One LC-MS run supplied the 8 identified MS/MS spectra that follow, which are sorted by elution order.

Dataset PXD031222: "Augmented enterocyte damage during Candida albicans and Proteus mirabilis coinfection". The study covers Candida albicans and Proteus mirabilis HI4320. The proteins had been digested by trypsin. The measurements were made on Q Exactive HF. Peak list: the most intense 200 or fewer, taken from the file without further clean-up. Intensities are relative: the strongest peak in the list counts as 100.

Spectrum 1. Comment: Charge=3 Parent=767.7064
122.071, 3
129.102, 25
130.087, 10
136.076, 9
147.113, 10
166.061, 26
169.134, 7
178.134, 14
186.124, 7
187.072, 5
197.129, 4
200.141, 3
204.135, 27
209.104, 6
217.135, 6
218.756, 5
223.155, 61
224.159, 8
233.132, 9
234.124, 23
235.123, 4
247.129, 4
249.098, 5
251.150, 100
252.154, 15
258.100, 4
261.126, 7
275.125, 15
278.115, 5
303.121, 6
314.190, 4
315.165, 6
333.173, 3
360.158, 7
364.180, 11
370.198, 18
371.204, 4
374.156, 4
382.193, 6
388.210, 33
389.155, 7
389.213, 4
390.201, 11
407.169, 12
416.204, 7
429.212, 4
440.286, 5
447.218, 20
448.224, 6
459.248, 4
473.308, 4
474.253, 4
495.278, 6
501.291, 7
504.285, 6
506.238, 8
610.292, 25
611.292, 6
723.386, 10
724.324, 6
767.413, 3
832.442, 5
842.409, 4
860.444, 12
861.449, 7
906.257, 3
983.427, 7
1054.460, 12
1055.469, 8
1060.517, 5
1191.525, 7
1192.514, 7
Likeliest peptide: LHHIMLDIHHAC(cam)VNYGGEGK
Confidence: 0.99
Fragment ions:
y1-H2O	129.102
y1-NH3	130.087
Y immonium	136.076
y1	147.113
y2-H2O	186.124
internal GE	187.072
y2	204.135
internal HA	209.104
a2	223.155
a2 iso1	224.159
internal HH-CO	247.129
b2	251.150
b2 iso1	252.154
internal HH	275.125
internal NY	278.115
y3-H2O	315.165
y3	333.173
internal MLD	360.158
b3-H2O	370.198
b3-H2O iso1	371.204
internal HIM	382.193
b3	388.210
b3 iso1	389.213
y4	390.201
y5-H2O	429.212
y5	447.218
y5 iso1	448.224
internal IHHA	459.248
internal HIML	495.278
b4	501.291
y6	610.292
y6 iso1	611.292
y7	724.324
b7	860.444
b7 iso1	861.449
y9	983.427
y10	1054.460
y10 iso1	1055.469
y11	1191.525

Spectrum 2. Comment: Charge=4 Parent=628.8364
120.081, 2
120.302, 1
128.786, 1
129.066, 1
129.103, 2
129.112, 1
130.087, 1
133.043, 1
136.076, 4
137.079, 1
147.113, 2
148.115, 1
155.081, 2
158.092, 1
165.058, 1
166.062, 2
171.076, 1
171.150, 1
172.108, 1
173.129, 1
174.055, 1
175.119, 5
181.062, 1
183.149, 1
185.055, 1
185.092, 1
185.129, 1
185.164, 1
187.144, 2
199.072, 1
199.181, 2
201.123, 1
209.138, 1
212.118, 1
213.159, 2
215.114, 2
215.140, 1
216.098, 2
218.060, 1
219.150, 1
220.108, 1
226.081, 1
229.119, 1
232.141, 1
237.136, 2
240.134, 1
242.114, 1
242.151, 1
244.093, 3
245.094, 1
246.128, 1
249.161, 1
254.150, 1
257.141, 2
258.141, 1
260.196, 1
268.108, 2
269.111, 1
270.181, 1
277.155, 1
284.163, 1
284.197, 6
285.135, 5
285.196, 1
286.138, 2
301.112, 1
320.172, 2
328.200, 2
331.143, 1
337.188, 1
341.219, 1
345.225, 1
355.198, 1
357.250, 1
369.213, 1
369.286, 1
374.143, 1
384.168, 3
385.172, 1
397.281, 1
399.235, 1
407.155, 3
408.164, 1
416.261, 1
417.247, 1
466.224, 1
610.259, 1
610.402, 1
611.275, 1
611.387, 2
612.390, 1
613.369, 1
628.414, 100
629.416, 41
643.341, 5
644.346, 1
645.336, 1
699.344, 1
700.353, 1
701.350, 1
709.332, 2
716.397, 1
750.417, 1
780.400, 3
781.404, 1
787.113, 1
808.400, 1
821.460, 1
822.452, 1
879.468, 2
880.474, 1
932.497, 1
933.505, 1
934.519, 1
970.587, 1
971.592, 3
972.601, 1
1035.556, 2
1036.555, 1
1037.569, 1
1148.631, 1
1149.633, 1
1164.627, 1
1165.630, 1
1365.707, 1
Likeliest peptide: VHM(ox)PEVVSPGVTVTELAHQQPIK
Confidence: 0.90
Fragment ions:
y1-H2O	129.103
y1-NH3	130.087
y1	147.113
y1 iso1	148.115
a2	209.138
b2	237.136
y2	260.196
b3-CH4SO	320.172
y9+++	355.198
y3	357.250
b3	384.168
b3 iso1	385.172
b5	610.259
y5	613.369
b6-CH4SO	645.336
b6	709.332
y6	750.417
b7	808.400
y7	821.460
y10	1164.627
y10 iso1	1165.630
Likely also present: NEYIGC(cam)IGVVHPELER [z=3] - y1 175.119, b2 244.093, b3 407.155, y3 417.247, y5 643.341, y6 780.400, y7 879.468, y9 1035.556

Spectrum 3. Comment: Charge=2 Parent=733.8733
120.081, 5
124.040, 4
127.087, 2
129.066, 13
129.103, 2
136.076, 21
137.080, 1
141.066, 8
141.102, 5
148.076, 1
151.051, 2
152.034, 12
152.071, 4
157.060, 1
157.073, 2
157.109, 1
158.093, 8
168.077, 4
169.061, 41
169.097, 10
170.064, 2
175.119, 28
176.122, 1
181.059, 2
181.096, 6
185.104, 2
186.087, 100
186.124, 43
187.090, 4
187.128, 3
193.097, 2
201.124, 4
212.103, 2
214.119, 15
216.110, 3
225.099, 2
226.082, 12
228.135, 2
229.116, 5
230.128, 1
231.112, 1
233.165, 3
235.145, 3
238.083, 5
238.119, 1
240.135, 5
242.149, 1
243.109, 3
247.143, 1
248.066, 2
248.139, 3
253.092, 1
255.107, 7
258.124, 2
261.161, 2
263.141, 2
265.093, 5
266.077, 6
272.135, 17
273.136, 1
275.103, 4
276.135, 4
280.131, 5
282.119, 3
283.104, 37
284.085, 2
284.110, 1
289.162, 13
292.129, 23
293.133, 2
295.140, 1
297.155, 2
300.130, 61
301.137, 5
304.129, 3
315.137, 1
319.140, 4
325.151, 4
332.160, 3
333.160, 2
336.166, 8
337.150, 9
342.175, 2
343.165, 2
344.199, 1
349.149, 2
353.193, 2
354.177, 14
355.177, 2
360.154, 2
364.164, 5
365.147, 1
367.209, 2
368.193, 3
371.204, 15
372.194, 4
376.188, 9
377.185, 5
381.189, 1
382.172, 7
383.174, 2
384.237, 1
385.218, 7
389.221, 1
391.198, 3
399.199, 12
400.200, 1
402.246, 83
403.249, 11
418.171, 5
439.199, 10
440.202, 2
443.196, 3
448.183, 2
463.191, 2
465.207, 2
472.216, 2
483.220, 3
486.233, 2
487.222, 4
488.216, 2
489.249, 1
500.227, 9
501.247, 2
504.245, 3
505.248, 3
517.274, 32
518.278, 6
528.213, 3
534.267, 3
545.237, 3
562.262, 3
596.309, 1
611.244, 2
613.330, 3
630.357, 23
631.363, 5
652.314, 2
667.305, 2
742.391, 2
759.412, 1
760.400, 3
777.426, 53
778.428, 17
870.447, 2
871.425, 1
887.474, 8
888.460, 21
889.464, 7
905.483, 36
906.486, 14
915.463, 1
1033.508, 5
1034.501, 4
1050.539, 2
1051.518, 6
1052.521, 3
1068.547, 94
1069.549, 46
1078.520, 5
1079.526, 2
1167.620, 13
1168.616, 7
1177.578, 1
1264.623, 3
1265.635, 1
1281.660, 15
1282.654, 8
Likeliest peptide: GQNVYQFIDLNR
Confidence: 0.99
Fragment ions:
F immonium	120.081
Y immonium	136.076
Y immonium iso1	137.080
y1-H2O	157.109
a2	158.093
b2-H2O	168.077
b2-NH3	169.061
b2-NH3 iso1	170.064
y1	175.119
y1 iso1	176.122
b2	186.087
internal NV-CO	186.124
b2 iso1	187.090
internal NV-CO iso1	187.128
internal ID-CO	201.124
internal NV	214.119
internal LN	228.135
internal ID	229.116
internal FI-CO	233.165
internal VY-CO	235.145
internal QN	243.109
internal QF-CO	248.139
internal FI	261.161
internal VY	263.141
a3	272.135
a3 iso1	273.136
internal QF	276.135
b3-H2O	282.119
b3-NH3	283.104
y2	289.162
internal YQ	292.129
internal YQ iso1	293.133
b3	300.130
internal QNV	342.175
a4	371.204
internal FID	376.188
internal NVY	377.185
b4-H2O	381.189
b4-NH3	382.172
b4-NH3 iso1	383.174
y3-H2O	384.237
y3-NH3	385.218
y6++	389.221
internal VYQ	391.198
b4	399.199
b4 iso1	400.200
y3	402.246
y3 iso1	403.249
internal YQF	439.199
internal YQF iso1	440.202
internal QFID	504.245
y4	517.274
y4 iso1	518.278
a5	534.267
b5-NH3	545.237
b5	562.262
y5-NH3	613.330
y5	630.357
y5 iso1	631.363
y6-H2O	759.412
y6-NH3	760.400
y6	777.426
y6 iso1	778.428
y7-H2O	887.474
y7-NH3	888.460
y7-NH3 iso1	889.464
y7	905.483
y7 iso1	906.486
y8-H2O	1050.539
y8-NH3	1051.518
y8-NH3 iso1	1052.521
y8	1068.547
y8 iso1	1069.549
y9	1167.620
y9 iso1	1168.616
y10-NH3	1264.623
y10-NH3 iso1	1265.635
y10	1281.660
y10 iso1	1282.654

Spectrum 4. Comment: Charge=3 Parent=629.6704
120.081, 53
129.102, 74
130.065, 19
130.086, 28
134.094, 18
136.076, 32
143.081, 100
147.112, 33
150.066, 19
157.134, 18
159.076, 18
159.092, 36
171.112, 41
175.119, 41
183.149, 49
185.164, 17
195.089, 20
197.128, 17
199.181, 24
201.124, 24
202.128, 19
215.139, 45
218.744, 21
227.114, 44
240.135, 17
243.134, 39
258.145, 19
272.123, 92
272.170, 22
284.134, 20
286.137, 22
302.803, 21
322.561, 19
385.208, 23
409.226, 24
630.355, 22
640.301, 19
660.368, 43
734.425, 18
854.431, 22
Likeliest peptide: AAELIGIDIHTISPTAGHA
Confidence: 0.90
Fragment ions:
b2	143.081
y2	227.114
b3	272.123
y3	284.134
internal GID	286.137
b4	385.208
y7	640.301
y9	854.431

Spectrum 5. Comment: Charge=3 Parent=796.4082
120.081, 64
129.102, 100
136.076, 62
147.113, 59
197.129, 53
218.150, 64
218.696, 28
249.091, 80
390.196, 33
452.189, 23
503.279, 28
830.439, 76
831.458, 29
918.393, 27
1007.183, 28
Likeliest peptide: M(ox)TAAGFTLAGADHAIIPVMLGDAK
Confidence: 0.90
Fragment ions:
F immonium	120.081
y1-H2O	129.102
y1	147.113
internal PV	197.129
y2	218.150
b2	249.091
y4	390.196
y5	503.279
y8	830.439

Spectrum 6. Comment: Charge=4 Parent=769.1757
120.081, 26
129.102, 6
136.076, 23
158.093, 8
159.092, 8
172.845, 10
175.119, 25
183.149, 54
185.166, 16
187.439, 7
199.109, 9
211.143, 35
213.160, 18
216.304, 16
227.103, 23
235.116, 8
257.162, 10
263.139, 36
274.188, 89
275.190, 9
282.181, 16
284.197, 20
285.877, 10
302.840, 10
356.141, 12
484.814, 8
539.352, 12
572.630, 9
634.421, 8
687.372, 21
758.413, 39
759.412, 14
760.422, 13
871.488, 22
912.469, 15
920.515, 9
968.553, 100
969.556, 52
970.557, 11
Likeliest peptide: VLALAALHHHVDITSEDALVPLAANLDVR
Confidence: 0.90
Fragment ions:
y1-NH3	158.093
y1	175.119
internal PL-CO	183.149
a2	185.166
internal PL	211.143
b2	213.160
y2-NH3	257.162
y2	274.188
y2 iso1	275.190
internal PLA	282.181
b3	284.197
b6	539.352
b7-H2O	634.421
y6	687.372
y7	758.413
y7 iso1	759.412
y7 iso2	760.422
y8	871.488
y9	968.553
y9 iso1	969.556
y9 iso2	970.557

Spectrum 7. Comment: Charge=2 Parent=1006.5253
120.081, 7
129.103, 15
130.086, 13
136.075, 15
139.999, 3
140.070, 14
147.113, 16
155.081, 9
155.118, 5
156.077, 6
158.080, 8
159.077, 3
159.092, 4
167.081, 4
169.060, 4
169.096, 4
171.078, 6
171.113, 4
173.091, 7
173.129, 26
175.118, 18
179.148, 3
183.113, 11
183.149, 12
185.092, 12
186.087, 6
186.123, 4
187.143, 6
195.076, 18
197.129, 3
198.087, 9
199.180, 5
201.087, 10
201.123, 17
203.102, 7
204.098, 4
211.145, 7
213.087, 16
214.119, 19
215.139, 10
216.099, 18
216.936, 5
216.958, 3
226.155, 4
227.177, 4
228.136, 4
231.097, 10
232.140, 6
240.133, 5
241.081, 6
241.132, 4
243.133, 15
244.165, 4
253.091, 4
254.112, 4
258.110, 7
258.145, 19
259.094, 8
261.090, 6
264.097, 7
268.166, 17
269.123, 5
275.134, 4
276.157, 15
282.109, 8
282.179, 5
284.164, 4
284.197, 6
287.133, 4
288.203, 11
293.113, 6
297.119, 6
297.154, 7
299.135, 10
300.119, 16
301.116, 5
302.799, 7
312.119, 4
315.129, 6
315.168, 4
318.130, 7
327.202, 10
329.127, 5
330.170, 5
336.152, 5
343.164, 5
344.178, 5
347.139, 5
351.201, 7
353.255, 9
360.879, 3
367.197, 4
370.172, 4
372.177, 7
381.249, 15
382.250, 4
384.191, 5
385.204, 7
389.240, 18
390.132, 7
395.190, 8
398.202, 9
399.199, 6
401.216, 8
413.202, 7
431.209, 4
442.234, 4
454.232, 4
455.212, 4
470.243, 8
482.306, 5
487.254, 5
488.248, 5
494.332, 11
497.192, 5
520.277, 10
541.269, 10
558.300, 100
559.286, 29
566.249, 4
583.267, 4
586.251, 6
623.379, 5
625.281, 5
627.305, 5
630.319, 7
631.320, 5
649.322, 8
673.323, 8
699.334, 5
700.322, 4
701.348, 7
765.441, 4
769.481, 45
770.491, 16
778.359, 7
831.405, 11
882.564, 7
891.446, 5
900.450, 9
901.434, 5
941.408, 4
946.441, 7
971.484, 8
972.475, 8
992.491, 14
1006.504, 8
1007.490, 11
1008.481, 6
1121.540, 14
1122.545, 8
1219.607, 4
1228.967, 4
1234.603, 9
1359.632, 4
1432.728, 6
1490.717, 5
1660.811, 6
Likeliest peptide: VTNTAYEM(ox)GFLPLGLIEK
Confidence: 0.90
Fragment ions:
F immonium	120.081
y1-H2O	129.103
y1-NH3	130.086
Y immonium	136.075
y1	147.113
a2	173.129
b2-H2O	183.113
b2	201.123
y2-H2O	258.145
internal PLG	268.166
internal NTA-H2O	269.123
y2	276.157
internal LGL	284.197
internal NTA	287.133
b3-H2O	297.154
b3	315.168
internal LPLG	381.249
internal LPLG iso1	382.250
y3	389.240
b4-H2O	398.202
b5	487.254
internal PLGLI	494.332
internal PLGLIE	623.379
y7	769.481
y7 iso1	770.491
y8	882.564

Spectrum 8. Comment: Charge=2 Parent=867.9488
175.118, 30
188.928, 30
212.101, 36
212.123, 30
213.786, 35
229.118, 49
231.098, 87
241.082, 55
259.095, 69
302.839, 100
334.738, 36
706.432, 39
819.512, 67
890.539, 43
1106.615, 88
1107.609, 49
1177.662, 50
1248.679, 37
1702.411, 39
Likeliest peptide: EELDAASEALFTLIGR
Confidence: 0.99
Fragment ions:
y1	175.118
internal LD	229.118
a2	231.098
b2-H2O	241.082
b2	259.095
y6	706.432
y7	819.512
y8	890.539
y10	1106.615
y10 iso1	1107.609
y11	1177.662
y12	1248.679